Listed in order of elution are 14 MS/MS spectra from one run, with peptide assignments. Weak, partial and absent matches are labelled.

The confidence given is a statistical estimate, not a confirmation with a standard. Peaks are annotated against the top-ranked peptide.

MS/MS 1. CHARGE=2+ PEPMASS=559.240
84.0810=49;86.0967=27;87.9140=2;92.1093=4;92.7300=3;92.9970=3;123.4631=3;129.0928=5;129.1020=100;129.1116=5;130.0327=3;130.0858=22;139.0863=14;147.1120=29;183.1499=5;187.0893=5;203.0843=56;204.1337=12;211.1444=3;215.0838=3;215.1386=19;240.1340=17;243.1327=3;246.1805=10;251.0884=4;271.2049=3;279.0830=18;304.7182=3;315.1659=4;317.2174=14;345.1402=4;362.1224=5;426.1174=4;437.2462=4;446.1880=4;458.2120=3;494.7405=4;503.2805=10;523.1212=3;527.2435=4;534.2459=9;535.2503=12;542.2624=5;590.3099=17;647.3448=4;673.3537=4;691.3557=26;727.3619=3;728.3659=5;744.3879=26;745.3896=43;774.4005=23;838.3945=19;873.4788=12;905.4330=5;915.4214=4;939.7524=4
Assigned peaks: none made
First choice: no confident match
Some peaks fit a peptide that may have been co-isolated: M(ox)MM(ox)TSGEAVK [z=2] - 147.1120 y1; 246.1805 y2; 279.0830 b2; 317.2174 y3; 426.1174 b3; 503.2805 y5; 590.3099 y6; 838.3945 y8

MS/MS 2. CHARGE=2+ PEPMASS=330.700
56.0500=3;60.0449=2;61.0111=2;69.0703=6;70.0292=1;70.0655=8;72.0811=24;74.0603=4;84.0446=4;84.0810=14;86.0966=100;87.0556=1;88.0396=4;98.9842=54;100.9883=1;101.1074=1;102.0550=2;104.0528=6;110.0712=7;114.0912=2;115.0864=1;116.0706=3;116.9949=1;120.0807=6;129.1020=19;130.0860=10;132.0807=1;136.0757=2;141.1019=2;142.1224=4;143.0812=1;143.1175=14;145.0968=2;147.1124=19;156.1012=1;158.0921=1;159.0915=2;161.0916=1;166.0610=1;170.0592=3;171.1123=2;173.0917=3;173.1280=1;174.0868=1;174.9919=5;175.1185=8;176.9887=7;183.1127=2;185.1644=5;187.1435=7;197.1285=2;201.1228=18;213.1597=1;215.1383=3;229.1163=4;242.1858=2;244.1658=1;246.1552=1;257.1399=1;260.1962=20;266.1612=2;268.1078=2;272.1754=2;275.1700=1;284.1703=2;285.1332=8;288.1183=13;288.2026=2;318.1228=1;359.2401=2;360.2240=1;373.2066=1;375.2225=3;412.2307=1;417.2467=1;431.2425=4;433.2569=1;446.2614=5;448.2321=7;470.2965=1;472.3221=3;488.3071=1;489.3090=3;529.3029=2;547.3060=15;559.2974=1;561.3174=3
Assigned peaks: none made
First choice: not identified

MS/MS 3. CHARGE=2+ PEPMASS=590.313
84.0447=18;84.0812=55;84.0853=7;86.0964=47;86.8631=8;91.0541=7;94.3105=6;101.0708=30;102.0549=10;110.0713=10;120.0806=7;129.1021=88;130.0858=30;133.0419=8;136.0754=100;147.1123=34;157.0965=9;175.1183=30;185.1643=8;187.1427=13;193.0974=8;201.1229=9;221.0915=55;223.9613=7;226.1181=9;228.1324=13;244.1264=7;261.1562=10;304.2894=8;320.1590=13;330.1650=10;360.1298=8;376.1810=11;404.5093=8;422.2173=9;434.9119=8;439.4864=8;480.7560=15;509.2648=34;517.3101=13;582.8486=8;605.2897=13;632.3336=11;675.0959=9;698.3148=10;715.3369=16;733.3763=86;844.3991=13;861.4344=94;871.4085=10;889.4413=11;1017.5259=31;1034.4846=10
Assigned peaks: none made
First choice: unidentified

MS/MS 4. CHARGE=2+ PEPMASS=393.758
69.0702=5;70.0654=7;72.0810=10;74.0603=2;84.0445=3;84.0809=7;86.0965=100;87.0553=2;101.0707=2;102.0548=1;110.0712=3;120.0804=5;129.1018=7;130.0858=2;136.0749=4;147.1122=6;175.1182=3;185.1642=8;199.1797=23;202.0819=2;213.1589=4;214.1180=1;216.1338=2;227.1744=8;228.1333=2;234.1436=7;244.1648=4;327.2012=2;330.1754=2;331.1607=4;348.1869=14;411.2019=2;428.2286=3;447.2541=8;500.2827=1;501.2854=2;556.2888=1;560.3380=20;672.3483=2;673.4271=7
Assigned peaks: 147.1122 y1 +K; 234.1436 y2 +S; 348.1869 y3 +N; 447.2541 y4 +V; 560.3380 y5 +L; 673.4271 y6 +L; 227.1744 b2 +IL; 129.1018 y1-H2O; 130.0858 y1-NH3; 216.1338 y2-H2O; 330.1754 y3-H2O; 331.1607 y3-NH3; 199.1797 a2; 185.1642 int. LV-CO; 202.0819 int. NS; 213.1589 int. LV; 214.1180 int. VN; 327.2012 int. LVN; 72.0810 imm. V; 84.0809 imm. K-NH3; 86.0965 imm. L/I; 87.0553 imm. N
First choice: ILLVNSK
Probability correct: 95%
Also possible: n/a
Share of listed intensity explained: 83%
Protein: SCRIB (MEDL_5101, A0A8S3Q6B9)

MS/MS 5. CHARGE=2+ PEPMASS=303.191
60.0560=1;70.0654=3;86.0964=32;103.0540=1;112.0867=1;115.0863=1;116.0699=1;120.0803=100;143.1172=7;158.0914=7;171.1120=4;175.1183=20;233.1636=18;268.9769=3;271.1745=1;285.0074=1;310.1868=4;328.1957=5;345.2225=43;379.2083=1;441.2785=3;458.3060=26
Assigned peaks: none made
First choice: unknown

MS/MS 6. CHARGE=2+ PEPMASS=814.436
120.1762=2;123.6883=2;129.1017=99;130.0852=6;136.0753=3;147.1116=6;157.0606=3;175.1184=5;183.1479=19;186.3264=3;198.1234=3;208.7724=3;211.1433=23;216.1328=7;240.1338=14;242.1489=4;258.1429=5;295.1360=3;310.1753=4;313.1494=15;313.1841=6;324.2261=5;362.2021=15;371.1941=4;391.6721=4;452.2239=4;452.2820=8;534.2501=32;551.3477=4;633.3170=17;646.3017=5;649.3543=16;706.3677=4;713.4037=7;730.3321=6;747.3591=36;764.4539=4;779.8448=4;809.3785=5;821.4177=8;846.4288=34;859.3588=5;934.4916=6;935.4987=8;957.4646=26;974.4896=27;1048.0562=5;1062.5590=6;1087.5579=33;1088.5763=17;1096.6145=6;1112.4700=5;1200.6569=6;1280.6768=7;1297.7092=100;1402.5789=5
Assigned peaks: none made
First choice: none found

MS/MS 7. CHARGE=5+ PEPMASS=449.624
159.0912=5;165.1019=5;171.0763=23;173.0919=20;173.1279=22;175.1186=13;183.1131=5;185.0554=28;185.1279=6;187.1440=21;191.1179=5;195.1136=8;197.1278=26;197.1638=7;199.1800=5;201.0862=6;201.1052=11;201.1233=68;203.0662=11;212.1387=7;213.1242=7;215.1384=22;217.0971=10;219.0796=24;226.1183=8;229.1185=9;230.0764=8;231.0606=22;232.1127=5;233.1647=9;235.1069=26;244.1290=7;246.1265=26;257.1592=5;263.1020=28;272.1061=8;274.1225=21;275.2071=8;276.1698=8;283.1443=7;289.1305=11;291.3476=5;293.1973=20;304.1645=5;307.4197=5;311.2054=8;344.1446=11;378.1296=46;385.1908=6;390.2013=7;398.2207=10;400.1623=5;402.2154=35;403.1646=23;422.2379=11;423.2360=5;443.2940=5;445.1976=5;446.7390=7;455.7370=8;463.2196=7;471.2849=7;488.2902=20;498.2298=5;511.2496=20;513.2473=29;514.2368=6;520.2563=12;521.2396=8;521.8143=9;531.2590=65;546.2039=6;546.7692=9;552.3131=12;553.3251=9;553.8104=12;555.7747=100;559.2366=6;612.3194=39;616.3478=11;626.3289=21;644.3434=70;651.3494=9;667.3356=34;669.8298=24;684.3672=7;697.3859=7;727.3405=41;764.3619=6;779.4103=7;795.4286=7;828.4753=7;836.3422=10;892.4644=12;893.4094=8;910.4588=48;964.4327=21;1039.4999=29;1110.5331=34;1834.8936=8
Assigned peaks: none made
First choice: no reliable match

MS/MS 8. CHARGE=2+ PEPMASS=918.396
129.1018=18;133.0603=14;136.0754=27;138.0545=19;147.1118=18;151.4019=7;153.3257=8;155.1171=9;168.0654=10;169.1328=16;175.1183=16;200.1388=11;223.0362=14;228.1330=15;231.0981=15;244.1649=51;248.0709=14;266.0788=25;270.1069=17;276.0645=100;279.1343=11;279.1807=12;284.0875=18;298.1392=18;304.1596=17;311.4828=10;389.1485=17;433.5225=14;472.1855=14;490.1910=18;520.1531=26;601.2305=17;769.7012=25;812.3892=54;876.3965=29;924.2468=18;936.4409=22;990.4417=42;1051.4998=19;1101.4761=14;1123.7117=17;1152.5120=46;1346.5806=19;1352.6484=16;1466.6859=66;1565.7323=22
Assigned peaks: 147.1118 y1 +K; 244.1649 y2 +P; 876.3965 y7; 990.4417 y8 +N; 276.0645 b2 +DC(cam); 389.1485 b3 +I; 490.1910 b4 +T; 129.1018 y1-H2O; 1101.4761 y9-NH3; 472.1855 b4-H2O; 601.2305 b5-H2O; 248.0709 a2; 520.1531 int. PM(ox)C(cam)D
First choice: DC(cam)ITEVQNPM(ox)C(cam)DIPK
Probability correct: 90%
Also possible: n/a
Share of listed intensity explained: 37%
Protein: Integrin beta (MEDL_52080, A0A8S3UF43)

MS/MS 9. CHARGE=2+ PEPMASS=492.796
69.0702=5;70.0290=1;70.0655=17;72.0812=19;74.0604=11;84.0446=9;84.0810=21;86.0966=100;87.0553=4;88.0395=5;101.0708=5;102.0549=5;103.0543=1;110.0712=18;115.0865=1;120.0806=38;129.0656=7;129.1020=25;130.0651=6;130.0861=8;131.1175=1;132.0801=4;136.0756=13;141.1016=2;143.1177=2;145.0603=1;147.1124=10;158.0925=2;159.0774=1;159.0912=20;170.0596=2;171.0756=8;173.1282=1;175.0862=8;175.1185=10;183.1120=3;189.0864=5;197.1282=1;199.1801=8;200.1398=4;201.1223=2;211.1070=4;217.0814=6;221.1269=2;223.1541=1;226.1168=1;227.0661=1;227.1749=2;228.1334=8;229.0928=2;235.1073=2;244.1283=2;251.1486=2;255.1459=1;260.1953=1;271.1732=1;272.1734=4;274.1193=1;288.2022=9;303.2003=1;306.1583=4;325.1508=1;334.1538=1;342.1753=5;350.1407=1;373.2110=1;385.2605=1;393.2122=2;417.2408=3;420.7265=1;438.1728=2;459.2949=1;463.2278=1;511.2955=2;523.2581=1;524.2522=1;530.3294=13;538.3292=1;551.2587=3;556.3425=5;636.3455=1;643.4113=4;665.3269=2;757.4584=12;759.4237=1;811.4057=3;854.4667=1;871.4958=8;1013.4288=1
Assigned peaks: 175.1185 y1 +R; 288.2022 y2 +I; 417.2408 y3 +E; 530.3294 y4 +I; 643.4113 y5 +I; 757.4584 y6 +N; 871.4958 y7 +N; 228.1334 b2 +LN; 342.1753 b3 +N; 158.0925 y1-NH3; 271.1732 y2-NH3; 854.4667 y7-NH3; 211.1070 b2-NH3; 325.1508 b3-NH3; 200.1398 a2; 84.0446 imm. E-H2O; 86.0966 imm. L/I; 87.0553 imm. N; 102.0549 imm. E
First choice: LNNIIEIR
Probability correct: 65%
Also possible: INNIIEIR - 30%
The I/L forms fit the peaks equally well.

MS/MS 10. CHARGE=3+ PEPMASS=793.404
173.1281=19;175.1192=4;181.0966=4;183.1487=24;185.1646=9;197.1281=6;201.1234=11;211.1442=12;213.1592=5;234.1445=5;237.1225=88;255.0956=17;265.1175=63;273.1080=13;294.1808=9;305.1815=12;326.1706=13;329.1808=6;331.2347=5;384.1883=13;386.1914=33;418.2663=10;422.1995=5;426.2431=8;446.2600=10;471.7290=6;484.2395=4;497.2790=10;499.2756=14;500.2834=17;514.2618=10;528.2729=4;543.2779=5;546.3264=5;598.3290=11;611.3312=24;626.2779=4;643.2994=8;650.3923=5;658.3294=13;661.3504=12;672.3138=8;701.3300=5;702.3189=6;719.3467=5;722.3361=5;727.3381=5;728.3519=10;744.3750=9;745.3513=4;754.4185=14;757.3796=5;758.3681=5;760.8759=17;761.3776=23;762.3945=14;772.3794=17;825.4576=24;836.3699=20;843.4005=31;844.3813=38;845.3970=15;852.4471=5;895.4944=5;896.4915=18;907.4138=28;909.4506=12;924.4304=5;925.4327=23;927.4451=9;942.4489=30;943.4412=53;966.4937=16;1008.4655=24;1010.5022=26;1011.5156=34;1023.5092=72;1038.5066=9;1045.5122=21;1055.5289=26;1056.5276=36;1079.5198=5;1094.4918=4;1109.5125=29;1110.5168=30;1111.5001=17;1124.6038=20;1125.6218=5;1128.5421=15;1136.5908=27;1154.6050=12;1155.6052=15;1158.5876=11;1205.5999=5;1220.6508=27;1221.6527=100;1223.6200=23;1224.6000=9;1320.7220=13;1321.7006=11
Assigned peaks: none made
First choice: not identified

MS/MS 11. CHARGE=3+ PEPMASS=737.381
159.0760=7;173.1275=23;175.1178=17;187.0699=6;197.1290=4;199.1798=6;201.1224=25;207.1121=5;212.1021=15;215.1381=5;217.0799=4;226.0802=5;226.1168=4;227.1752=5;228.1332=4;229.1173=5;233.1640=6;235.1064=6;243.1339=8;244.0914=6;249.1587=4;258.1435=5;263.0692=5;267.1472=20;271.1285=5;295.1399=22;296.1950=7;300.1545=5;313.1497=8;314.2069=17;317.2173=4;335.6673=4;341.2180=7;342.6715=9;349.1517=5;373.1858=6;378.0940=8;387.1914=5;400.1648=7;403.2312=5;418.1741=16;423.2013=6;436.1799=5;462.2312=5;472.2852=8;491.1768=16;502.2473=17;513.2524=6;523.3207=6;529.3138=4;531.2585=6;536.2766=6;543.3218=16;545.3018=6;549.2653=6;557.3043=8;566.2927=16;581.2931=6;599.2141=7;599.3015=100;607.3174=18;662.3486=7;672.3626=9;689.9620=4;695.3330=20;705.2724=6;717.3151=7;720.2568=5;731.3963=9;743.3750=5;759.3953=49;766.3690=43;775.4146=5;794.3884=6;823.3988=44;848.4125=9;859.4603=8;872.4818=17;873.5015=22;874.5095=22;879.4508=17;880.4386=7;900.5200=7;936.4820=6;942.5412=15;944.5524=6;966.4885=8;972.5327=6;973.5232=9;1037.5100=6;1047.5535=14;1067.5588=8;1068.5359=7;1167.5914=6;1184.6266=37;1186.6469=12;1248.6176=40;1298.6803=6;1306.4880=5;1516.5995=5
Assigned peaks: none made
First choice: unassigned

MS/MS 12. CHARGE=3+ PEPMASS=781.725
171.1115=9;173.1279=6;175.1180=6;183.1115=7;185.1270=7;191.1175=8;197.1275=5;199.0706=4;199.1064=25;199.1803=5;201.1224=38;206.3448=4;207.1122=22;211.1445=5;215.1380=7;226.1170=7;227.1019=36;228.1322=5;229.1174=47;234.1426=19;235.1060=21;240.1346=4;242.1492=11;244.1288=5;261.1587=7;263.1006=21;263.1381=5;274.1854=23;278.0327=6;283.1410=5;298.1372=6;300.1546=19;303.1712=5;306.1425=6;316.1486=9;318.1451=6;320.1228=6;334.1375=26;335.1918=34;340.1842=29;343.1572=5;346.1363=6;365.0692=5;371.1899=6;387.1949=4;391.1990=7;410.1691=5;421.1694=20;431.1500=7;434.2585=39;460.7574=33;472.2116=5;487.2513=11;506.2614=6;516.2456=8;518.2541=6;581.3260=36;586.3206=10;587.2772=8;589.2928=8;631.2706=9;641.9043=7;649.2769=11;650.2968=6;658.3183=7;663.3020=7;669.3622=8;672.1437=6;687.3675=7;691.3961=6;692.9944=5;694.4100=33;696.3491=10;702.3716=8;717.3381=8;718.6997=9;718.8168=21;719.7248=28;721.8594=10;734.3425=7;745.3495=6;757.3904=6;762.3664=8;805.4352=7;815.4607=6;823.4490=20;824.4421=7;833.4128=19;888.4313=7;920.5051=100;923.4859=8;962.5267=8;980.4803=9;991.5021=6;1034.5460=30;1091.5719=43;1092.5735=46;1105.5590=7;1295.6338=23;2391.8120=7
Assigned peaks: none made
First choice: no confident match

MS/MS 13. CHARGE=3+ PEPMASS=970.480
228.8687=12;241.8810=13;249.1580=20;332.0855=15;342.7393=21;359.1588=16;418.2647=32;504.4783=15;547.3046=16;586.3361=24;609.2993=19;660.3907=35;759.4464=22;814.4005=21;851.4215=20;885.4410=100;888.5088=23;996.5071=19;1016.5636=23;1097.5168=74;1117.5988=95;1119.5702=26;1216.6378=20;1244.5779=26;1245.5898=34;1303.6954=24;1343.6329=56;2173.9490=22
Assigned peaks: none made
First choice: no peptide assigned
Some peaks fit a peptide that may have been co-isolated: YLSIHAEAPDFVDM(ox)SVTQEVLETGIK [z=3] - 418.2647 y4; 547.3046 y5; 660.3907 y6; 885.4410 b8; 888.5088 y8; 1016.5636 y9

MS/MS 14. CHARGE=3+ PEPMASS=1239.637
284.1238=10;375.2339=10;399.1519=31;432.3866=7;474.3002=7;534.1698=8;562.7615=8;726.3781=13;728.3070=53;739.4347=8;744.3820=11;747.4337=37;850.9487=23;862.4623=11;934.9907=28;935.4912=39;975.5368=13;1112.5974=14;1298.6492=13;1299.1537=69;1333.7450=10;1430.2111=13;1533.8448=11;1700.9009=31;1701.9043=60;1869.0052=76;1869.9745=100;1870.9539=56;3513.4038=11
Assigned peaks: none made
First choice: none found

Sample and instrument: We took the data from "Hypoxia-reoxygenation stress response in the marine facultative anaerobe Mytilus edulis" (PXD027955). Source organism: Mytilus edulis. Experimental condition: material: digestive gland mitochondria; extract: phosphoprotein enrichment; treatment: normoxic control. Enzymatic digestion was performed using trypsin. Instrument = Q Exactive.